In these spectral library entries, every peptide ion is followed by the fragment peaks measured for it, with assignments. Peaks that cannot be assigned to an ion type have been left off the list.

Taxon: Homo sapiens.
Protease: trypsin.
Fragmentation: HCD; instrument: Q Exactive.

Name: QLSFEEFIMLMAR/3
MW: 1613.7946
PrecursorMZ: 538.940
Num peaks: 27
120.080 52 Imm-F
175.118 22 y1
207.112 8 int SF-CO
214.153 5 a2
217.136 19 int IM-CO
229.129 5 y2-NH3
235.107 5 int SF
242.148 5 b2
245.131 16 int IM
246.155 23 y2
249.122 4 int FE-CO
259.090 6 int EE
277.115 9 int FE
311.167 7 y5^2+
360.166 11 y3-NH3
364.149 7 int SFE
377.196 29 y3
406.158 9 int FEE
459.224 4 b4-NH3
490.278 52 y4
493.193 6 int SFEE
587.281 7 b5-H2O
588.272 8 b5-NH3
605.291 5 b5
621.318 100 y5
716.324 11 b6-H2O
863.391 11 b7-H2O
P(correct): 99%

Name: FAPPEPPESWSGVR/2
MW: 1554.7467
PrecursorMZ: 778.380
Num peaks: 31
120.080 5 Imm-F
159.091 5 Imm-W
167.117 2 int PP-CO
175.118 9 y1
191.117 3 a2
195.112 7 int PP
199.107 6 int PE-CO
219.111 3 b2
227.102 12 int PE
306.145 2 int PPE-H2O
324.154 30 int PPE
418.240 2 y4
421.207 1 int PPEP
459.226 8 y8^2+
507.752 72 y9^2+
604.317 2 y5
611.793 2 y11-H2O^2+
620.799 6 y11^2+
647.302 1 int PPEPPE
660.319 2 y12-H2O^2+
669.325 100 y12^2+
691.350 8 y6
820.396 4 y7
917.443 17 y8
996.488 2 y9-H2O
997.471 3 y9-NH3
1014.496 66 y9
1125.524 3 y10-H2O
1143.538 8 y10
1240.590 28 y11
1337.648 4 y12
P(correct): 99%